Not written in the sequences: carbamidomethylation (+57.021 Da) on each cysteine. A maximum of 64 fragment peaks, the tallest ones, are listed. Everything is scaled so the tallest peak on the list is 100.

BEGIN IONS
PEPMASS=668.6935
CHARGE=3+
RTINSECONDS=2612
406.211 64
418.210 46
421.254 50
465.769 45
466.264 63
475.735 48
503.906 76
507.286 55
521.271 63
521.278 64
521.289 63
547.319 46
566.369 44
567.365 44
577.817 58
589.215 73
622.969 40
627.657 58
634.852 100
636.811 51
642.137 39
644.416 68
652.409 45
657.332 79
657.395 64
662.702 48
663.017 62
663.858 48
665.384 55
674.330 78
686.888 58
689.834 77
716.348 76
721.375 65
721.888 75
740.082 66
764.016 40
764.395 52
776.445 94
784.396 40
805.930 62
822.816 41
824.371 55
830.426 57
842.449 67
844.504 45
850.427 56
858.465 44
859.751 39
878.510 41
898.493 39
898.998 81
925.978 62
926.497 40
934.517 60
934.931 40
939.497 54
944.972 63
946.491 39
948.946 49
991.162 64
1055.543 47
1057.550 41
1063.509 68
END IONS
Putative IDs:
1) HALVQNIHQLTADFPATK [90%]
Mods: none | Elemental formula: C90H142N26O26 | Calculated monoisotopic mass: 2003.0589 Da | Precursor mass error: -0.1 ppm | Share of listed intensity explained: 19% | Cleavages seen: 7 of 17 | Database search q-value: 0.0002 | Protein match: VWFA domain-containing protein (NEF87_003241, A0ABY6HU61) | Location: 152-169 | Precursor neutral mass: 2003.059 Da
Matched peaks:
850.427: y8
898.493: y16++
421.254: b4
776.445: b7
521.278: b9++
577.817: b10++
663.858: b12++
721.375: b13++
946.491: y9-NH3
662.702: p-H2O+++
663.017: p-NH3+++
898.998: y16++ isotope

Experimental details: Taxonomy: Candidatus Lokiarchaeum ossiferum. Sample details: material: formaldehyde-crosslinked cell lysate; treatment: IgG beads (control); extract: immunoprecipitation, on-bead digest. Cleavage enzyme: trypsin. Data were collected on timsTOF HT.